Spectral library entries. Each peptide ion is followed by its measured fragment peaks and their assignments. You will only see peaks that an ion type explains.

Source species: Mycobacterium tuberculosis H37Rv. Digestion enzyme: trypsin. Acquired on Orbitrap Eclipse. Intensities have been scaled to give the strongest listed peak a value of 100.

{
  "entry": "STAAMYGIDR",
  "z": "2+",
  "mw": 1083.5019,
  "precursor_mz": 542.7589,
  "peak_mz": [136.076, 161.092, 171.077, 175.119, 189.087, 242.114, 623.316, 754.358, 825.393, 896.431],
  "i": [46, 19, 60, 86, 21, 79, 100, 75, 75, 67],
  "ann": ["immonium Y", "a2", "b2-H2O", "y1", "b2", "b3-H2O", "y5", "y6", "y7", "y8"]
}
Conf.: 99%

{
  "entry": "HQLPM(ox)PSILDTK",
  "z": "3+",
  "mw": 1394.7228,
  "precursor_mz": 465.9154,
  "peak_mz": [110.071, 129.102, 130.086, 147.113, 230.151, 248.162, 266.125, 361.199, 379.210, 476.281, 526.288, 589.350, 773.448],
  "i": [30, 36, 10, 14, 8, 24, 28, 24, 100, 31, 14, 10, 27],
  "ann": ["immonium H", "y1-H2O", "y1-NH3", "y1", "y2-H2O", "y2", "b2", "b3-H2O", "b3", "y4", "int PSILD", "y5", "y7"]
}
Conf.: 99%

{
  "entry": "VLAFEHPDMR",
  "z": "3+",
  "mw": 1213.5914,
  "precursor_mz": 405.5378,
  "peak_mz": [110.071, 120.081, 157.134, 158.092, 175.119, 185.128, 185.165, 191.118, 213.087, 213.160, 219.112, 249.098, 267.109, 289.134, 306.160, 319.146, 328.153, 332.195, 350.148, 383.669, 414.181, 466.207, 485.216, 501.215, 501.727, 518.240, 655.300, 784.341, 931.407],
  "i": [31, 38, 10, 7, 25, 5, 38, 23, 4, 8, 6, 7, 11, 5, 100, 5, 21, 11, 4, 4, 4, 6, 6, 7, 6, 54, 28, 14, 6],
  "ann": ["immonium H", "immonium F", "int LA-CO", "y1-NH3", "y1", "int LA", "a2", "int AF-CO", "int PD", "b2", "int AF", "int EH-H2O", "int EH", "y2-NH3", "y2", "y5-H2O^2+", "y5^2+", "int LAF", "int HPD", "y6-H2O^2+", "int FEH", "y7^2+", "int AFEH", "y4-NH3", "y8^2+", "y4", "y5", "y6", "y7"]
}
Conf.: 99%

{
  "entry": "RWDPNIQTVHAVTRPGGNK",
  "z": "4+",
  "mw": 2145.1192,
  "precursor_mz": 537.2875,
  "peak_mz": [110.071, 129.102, 130.086, 147.113, 209.103, 212.103, 338.183, 346.195, 450.256, 458.215, 472.253, 518.788, 555.269, 618.848, 619.346, 641.321, 669.313, 673.873, 674.364, 682.877, 729.403, 754.400, 782.397, 828.471, 899.508, 1036.568],
  "i": [31, 27, 11, 13, 13, 20, 9, 15, 19, 96, 13, 67, 22, 18, 20, 10, 100, 15, 35, 10, 16, 16, 20, 31, 49, 9],
  "ann": ["immonium H", "y1-H2O", "y1-NH3", "y1", "int HA", "int PN", "int TVH", "y10^3+", "y9^2+", "b3", "y5", "y10^2+", "b4", "y12^2+", "y12^2+ M+1", "a5", "b5", "y13-H2O^2+", "y13-NH3^2+", "y13^2+", "y7", "a6", "b6", "y8", "y9", "y10"]
}
Conf.: 99%